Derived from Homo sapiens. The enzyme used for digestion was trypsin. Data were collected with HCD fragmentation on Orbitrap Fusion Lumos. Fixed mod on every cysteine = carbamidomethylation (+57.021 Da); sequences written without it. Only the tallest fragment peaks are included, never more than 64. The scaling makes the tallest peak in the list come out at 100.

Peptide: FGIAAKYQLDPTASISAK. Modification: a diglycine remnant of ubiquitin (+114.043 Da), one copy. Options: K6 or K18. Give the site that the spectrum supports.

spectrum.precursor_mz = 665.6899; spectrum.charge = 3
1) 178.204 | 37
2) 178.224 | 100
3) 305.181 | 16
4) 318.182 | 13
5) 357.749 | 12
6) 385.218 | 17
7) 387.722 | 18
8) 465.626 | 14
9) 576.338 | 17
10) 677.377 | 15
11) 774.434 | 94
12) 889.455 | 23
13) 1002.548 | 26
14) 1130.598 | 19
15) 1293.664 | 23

K6 is the site: FGIAAK[GG]YQLDPTASISAK. With the modification on K6 there is a fit to y8 at 774.434, y9 at 889.455 and y10 at 1002.548; with it on K18 there is not.

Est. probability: 0.99
Fragment matches: y3 305.181; b3 318.182; int(AAK[GG]) 385.218; y8^2 387.722; y6 576.338; y7 677.377; y8 774.434; y9 889.455; y10 1002.548; y11 1130.598; y12 1293.664